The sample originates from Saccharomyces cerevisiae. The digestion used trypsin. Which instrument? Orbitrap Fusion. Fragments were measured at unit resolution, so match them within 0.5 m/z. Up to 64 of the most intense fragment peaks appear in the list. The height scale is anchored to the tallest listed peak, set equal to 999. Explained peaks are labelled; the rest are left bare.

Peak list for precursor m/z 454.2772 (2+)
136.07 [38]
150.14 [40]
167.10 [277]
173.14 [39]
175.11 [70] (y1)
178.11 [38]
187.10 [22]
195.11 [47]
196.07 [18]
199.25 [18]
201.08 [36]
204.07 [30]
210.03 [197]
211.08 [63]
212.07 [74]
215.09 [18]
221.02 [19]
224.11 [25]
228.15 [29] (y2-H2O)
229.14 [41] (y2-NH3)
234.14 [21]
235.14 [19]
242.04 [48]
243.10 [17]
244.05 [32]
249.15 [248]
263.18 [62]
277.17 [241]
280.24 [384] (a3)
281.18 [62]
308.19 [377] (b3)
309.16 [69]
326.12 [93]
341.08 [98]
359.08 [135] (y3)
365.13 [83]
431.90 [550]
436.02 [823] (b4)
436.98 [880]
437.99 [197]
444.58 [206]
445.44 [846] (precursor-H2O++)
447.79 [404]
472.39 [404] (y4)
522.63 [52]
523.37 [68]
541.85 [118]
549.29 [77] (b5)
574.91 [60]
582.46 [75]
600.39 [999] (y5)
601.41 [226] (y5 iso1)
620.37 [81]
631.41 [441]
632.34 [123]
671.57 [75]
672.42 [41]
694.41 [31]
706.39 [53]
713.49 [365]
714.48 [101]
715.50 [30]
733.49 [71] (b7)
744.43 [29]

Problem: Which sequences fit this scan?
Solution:
* LGHQLIAR, probable

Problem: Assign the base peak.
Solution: The peak at m/z 600.39 is assigned to y5, which represents the last 5 residues (QLIAR), charge 1+.

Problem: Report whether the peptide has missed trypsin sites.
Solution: Zero missed sites.